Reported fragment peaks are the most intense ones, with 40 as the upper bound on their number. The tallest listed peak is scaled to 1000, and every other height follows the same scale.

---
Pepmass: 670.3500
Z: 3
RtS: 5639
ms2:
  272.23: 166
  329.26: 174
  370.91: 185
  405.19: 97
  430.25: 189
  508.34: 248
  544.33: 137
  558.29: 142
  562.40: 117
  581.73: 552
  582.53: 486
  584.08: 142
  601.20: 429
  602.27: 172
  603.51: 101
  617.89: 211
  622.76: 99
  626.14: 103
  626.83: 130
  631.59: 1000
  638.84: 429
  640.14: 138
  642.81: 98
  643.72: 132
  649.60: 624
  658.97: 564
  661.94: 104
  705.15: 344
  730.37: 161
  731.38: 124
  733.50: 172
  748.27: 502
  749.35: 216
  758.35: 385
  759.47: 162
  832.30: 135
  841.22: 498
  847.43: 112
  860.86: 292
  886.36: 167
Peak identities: 272.23 y2 +PR | 329.26 y3 +G | 430.25 y4 +T | 544.33 y5 +N | 601.20 y6 +G | 748.27 y7 +F | 847.43 y8 +V | 562.40 y10²⁺ +EM[Oxidation] | 626.14 y11²⁺ +Q | 558.29 b4 | 758.35 b6 +TV | 886.36 b7 +Q | 508.34 b8²⁺ +E | 581.73 b9²⁺ +M[Oxidation] | 631.59 b10²⁺ +V | 705.15 b11²⁺ +F | 733.50 b12²⁺ +G | 841.22 b14²⁺ +NT | 730.37 a6 or y7-H2O | 602.27 y6 isotope | 749.35 y7 isotope | 759.47 b6 isotope
Match: [TMT6plex]-GTAVTVQEM[Oxidation]VFGNTGPR
Certainty: 99%
Modifications: a TMT 6/10/11-plex tag on the N-terminus and oxidation on M9
Formula: C83[13C]4H142N23[15N]O28S
Monoisotopic mass: 2008.0251 Da
Matched intensity: 60%
Protein: Pyruvate, phosphate dikinase (PPDK, A0SNX6)
Taxon: Paratrimastix pyriformis
Observed mass: 2008.028 Da
Order not fixed by the main ion series: G1-V4, T5-V6, P16-R17

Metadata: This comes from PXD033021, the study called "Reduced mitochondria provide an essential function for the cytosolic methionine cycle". The sample derives from Paratrimastix pyriformis. The proteins were cleaved with trypsin. Spectra were acquired by CID fragmentation; the instrument was Orbitrap Fusion. Fragments were measured at unit resolution, so match them within 0.5 m/z.